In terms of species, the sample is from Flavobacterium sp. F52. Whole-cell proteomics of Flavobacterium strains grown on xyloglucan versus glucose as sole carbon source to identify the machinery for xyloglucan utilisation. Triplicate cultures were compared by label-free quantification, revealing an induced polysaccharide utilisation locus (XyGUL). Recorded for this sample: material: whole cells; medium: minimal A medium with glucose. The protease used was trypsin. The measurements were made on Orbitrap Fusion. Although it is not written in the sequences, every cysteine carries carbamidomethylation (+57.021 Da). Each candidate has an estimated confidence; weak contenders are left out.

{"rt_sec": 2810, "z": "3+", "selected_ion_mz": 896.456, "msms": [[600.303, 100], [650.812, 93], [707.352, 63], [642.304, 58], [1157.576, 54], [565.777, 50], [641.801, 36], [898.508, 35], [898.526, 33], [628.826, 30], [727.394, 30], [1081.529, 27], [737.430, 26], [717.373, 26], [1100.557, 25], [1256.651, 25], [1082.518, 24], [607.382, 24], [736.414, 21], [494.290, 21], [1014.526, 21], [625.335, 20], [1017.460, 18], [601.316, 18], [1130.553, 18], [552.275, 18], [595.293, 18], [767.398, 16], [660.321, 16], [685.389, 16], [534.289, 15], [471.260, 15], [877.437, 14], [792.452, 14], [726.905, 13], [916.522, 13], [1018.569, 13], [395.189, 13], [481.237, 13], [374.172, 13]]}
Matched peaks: 494.290 y4; 600.303 b6; 607.382 y5; 628.826 y11++; 727.394 y13-NH3++; 736.414 y6; 1017.460 b10; 1100.557 y9; 1130.553 b11; 1157.576 y10; 1256.651 y11
ID: GVSIENAMNTLSTLVGSNYEISFIK
Conf.: 90%
Mods: none
Elemental formula: C118H191N29O40S
Calculated mass: 2686.3524 Da
Bonds covered: 9 of 24
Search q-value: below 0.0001
Precursor neutral mass: 2686.346 Da
Order taken from the database: G1-N6, A7-T10, S12-L14, S17-Y19, S22-K25